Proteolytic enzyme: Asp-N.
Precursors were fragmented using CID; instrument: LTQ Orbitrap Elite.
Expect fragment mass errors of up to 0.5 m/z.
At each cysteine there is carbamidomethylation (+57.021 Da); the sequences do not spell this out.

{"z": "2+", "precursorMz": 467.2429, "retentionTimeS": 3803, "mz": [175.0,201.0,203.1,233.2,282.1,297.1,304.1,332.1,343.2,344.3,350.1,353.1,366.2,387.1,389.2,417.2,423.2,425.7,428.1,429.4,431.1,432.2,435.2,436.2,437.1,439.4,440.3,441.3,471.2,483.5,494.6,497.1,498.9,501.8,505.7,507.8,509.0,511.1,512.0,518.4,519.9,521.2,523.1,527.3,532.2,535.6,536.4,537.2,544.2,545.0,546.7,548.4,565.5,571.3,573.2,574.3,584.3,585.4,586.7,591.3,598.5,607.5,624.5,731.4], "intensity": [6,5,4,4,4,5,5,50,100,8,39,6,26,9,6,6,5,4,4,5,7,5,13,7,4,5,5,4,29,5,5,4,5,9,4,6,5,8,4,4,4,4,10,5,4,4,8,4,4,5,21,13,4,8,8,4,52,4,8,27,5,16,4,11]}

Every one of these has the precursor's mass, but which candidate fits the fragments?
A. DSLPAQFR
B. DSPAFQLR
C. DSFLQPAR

C, DSFLQPAR.

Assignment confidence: 99%
Marked peaks: 343.2 [y3], 584.3 [y5], 332.1 [b3-H2O], 350.1 [b3], 471.2 [y4], 591.3 [b5], 366.2 [y6²⁺], 435.2 [a4], 731.4 [y6], 573.2 [b5-H2O], 585.4 [y5 iso1], 203.1 [b2]